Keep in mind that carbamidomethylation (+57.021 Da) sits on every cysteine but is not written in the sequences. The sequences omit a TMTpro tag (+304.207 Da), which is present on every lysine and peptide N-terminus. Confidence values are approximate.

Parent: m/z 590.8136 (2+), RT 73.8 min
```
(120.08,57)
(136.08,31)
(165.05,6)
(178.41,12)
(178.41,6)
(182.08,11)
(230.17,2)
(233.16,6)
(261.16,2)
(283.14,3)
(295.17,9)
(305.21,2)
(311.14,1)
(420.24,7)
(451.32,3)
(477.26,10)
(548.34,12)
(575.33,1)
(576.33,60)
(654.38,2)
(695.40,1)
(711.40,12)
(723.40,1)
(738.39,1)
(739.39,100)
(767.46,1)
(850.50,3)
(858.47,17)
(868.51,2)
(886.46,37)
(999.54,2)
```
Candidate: DGVYFLY (secure, 99%)
Mods: only the fixed ones | Formula: C52[13C]7H82N8[15N]2O15 | Monoisotopic mass: 1179.6137 Da | Precursor mass error: -0.9 ppm | Explained intensity: 90% | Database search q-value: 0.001 | Protein match: Adenylosuccinate synthetase isozyme 2 (ADSS2, P30520) | Residues: 233-239 | Specificity: one end was not made by the enzyme | Stretches of unproven order: none
Assigned peaks: 739.39 is b4, 576.33 is b3, 120.08 is Imm-F, 886.46 is b5, 136.08 is Imm-Y, 858.47 is a5, 711.40 is a4, 548.34 is a3, 182.08 is y1, 477.26 is b2, 295.17 is y2, 420.24 is b1, 233.16 is internal-FL-CO, 283.14 is internal-YF-CO, 305.21 is tag ion, 999.54 is b6, 261.16 is internal-FL, 311.14 is internal-YF

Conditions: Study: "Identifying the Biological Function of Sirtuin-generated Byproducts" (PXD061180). The sample is from Homo sapiens. The sample: strain: HCT116; material: cell lysate; extract: soluble fraction after 48-58 °C heat gradient; multiplexed treatments: water control, O-acetyl-ADP-ribose, ADP-ribose, nicotinamide, NAD, AMP (1 mM each). Peptides were generated by digestion with trypsin. Instrument: Orbitrap Fusion Lumos; fragmentation: HCD.